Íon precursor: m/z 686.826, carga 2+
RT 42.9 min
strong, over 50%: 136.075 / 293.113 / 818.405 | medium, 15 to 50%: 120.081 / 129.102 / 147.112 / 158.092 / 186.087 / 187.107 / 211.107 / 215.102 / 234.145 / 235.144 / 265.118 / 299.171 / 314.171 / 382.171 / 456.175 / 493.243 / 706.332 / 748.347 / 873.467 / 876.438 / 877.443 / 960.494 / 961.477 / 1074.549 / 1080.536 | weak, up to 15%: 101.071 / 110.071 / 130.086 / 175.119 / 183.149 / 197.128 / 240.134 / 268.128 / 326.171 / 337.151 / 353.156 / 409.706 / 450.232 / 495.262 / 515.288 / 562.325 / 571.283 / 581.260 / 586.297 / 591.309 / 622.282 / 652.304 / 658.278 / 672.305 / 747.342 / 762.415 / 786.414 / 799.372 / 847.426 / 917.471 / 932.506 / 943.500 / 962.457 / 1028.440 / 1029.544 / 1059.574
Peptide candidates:
1. YEYVPVESMQK: 0.99
Formula: C62H93N13O20S
Explained intensity: 42%
Backbone bonds with an ion: 6 of 10
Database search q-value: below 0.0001
From protein: Peptidase T (pepT, A0ABY0UM19)
Protein positions: 382-392
Measured neutral mass: 1371.637 Da
Annotation:
Q immonium 101.071
y1-H2O 129.102
y1-NH3 130.086
Y immonium 136.075
y1 147.112
a2 265.118
b2 293.113
internal PVE 326.171
y7 2+ 409.706
y8-H2O 2+ 450.232
b3 456.175
y4 493.243
y5 622.282
internal PVESMQ 672.305
y7 818.405
y8 917.471
y9 1080.536

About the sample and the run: The origin of the sample is Maribacter sp. MAR_2009_72. The proteins were cleaved with trypsin. Instrument: Q Exactive HF, HCD.